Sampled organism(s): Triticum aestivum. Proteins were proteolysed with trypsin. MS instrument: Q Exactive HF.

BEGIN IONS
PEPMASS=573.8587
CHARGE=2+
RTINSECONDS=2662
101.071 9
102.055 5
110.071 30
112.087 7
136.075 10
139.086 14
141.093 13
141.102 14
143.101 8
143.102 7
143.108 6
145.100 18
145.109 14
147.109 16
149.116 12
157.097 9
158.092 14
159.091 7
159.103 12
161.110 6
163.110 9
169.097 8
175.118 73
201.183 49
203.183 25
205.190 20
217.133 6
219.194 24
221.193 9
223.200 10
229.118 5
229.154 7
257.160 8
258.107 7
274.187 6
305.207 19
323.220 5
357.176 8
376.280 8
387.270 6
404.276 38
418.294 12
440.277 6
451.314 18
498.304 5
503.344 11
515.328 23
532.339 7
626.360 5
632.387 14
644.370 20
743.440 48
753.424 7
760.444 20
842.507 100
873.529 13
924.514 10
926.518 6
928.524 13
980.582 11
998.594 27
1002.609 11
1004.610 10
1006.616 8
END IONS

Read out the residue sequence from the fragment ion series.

The precursor m/z of 573.8587 at charge 2+ translates to a neutral mass of 1145.703 Da.

We read the y series from the C-terminus, starting from water plus a proton (19.018):
y1 175.118: +156.100 = R
y2 274.187: +99.069 = V
y3 387.270: +113.083 = L/I
y4 515.328: +128.058 = Q
y5 644.370: +129.042 = E
y6 743.440: +99.070 = V
From the last y ion up to MH+: 403.27 = V with the terminal +304.21

With a proton (1.007) as the starting point, the b ladder from the N-terminus reads:
b1 404.276: +403.269 = V with the terminal +304.21
b2 503.344: +99.068 = V
b3 632.387: +129.043 = E
b4 760.444: +128.057 = Q
b5 873.529: +113.085 = L/I
From the final b ion to the whole peptide (MH+ minus water): 255.17 = maybe R + V; order not shown

The matching sequence is (+304.21)-VVEQLVR, which has a calculated mass of 1145.708 Da. The steps do not tell L from I, so the letters chosen there are not shown by the ladders.

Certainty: high
Annotation:
y1 175.12
y6 743.44
b1 404.28
y4 515.33
b4 760.44
y5 644.37
b3 632.39
y1-NH3 158.09
b5 873.53
b2 503.34
immonium Q 101.07
a1 376.28
internal VEQ 357.18
y2-NH3 257.16
immonium R-NH3 112.09
y3 387.27
y2 274.19
y4-NH3 498.30
immonium E 102.06
y5-H2O 626.36